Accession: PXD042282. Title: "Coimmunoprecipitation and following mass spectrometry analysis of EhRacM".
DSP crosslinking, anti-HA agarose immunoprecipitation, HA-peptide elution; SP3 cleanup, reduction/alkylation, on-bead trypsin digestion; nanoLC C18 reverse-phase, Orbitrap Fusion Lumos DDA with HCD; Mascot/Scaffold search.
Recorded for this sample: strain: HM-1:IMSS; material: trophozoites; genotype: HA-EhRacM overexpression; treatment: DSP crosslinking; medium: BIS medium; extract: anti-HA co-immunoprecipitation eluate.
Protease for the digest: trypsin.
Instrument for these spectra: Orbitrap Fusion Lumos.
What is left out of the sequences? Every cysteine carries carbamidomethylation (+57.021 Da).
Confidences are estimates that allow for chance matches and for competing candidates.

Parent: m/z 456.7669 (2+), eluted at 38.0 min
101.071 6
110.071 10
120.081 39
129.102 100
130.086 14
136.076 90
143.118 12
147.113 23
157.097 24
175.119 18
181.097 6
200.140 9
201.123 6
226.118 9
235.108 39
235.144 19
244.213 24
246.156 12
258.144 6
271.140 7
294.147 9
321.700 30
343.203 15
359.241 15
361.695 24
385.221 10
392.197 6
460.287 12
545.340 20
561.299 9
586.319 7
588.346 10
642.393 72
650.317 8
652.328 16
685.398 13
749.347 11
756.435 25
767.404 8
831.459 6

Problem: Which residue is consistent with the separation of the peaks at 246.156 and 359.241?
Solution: Subtraction gives 113.085, which matches the residue mass of leucine or isoleucine (L/I) (113.084).

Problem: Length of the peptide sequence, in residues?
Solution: 9 residues in total.

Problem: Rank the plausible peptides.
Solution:
1. GVNPSVIAR	99%

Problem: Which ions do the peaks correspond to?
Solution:
129.102 a2
157.097 b2
175.119 y1
246.156 y2
271.140 b3
321.700 y6++
359.241 y3
545.340 y5
642.393 y6
756.435 y7

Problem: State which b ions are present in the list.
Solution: b2 and b3.

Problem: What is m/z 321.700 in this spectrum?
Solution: mz=321.700; ion=y6++; description=the last 6 residues (PSVIAR), charge 2+